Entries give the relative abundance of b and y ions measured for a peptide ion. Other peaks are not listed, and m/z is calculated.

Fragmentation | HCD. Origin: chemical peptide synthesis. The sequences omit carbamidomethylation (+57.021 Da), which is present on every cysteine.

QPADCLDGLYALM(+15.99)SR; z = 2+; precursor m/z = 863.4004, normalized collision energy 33
175.119	184	y1
409.186	999	y3
522.270	255	y4
593.308	129	y5

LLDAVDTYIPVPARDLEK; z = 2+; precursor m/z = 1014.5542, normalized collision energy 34
147.113	83	y1
227.175	76	b2
342.202	177	b3
413.239	126	b4
512.308	36	b5
728.383	50	b7
828.457	222	y7
891.446	36	b8
927.526	32	y8
1024.579	999	y9
1137.663	235	y10
1300.726	168	y11
1401.774	163	y12
1516.801	223	y13
1615.869	50	y14

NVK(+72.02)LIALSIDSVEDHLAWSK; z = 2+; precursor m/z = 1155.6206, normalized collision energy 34
147.113	25	y1
214.119	93	b2
234.145	58	y2
414.235	999	b3
420.224	75	y3
491.261	103	y4
527.319	357	b4
604.345	68	y5
640.403	136	b5
711.440	108	b6
741.404	208	y6
824.524	30	b7
856.431	55	y7
985.474	61	y8
1084.542	16	y9
1171.574	110	y10
1286.601	107	y11
1399.685	66	y12
1486.717	235	y13
1599.801	105	y14
1670.838	151	y15
1783.922	76	y16
1897.007	40	y17

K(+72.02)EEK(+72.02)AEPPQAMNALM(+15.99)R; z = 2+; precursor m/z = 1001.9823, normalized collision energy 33
175.119	238	y1
322.154	56	y2
330.166	580	b2
435.238	43	y3
459.209	592	b3
524.257	38	y9^2+
572.784	288	y10^2+
620.318	41	y5
659.325	167	b4
730.362	100	b5
751.359	46	y6
822.396	95	y7
859.404	62	b6
1047.507	100	y9
1144.560	999	y10
1273.603	135	y11
1344.640	165	y12
1544.756	37	y13

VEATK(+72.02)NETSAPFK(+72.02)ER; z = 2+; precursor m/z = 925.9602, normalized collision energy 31
175.119	725	y1
229.118	599	b2
300.155	217	b3
304.162	166	y2
401.203	165	b4
504.278	215	y3
601.319	74	b5
674.325	48	b12^2+
725.862	39	y11^2+
748.399	999	y5
774.383	85	b13^2+
819.436	403	y6
906.468	296	y7
1007.516	496	y8
1032.484	64	b9
1136.558	294	y9
1250.601	255	y10
1450.717	70	y11
1551.765	40	y12

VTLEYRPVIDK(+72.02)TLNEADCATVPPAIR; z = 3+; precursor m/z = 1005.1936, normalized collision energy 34
175.119	172	y1
201.123	68	b2
277.176	11	y5^2+
288.203	21	y2
314.207	17	b3
443.250	27	b4
456.293	58	y4
536.313	96	b9^2+
553.346	999	y5
652.414	96	y6
744.409	33	b12^2+
753.462	130	y7
762.414	86	b6
824.499	82	y8
859.467	34	b7
922.494	33	b15^2+
958.536	50	b8
1071.620	88	b9
1131.060	20	b19^2+
1186.647	116	b10
1328.170	42	b23^2+
1386.763	73	b11
1487.810	49	b12
1600.895	40	b13

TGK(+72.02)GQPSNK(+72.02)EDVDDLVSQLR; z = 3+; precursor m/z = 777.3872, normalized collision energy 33
159.076	73	b2
175.119	473	y1
288.203	176	y2
359.193	350	b3
416.214	169	b4
416.262	359	y3
503.294	999	y4
521.762	103	b9^2+
544.273	565	b5
602.362	770	y5
715.446	340	y6
728.357	44	b7
830.473	490	y7
842.400	104	b8
893.945	136	y15^2+
945.500	963	y8
1042.516	50	b9
1044.568	255	y9
1159.595	441	y10
1286.586	116	b11
1288.638	235	y11

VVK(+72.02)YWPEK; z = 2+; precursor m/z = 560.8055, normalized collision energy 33
147.113	178	y1
199.144	129	b2
276.155	68	y2
373.208	999	y3
399.260	166	b3
461.737	47	y6^2+
511.271	48	y7^2+
559.287	324	y4
562.324	30	b4
722.351	280	y5
748.403	12	b5
922.467	599	y6
1021.535	145	y7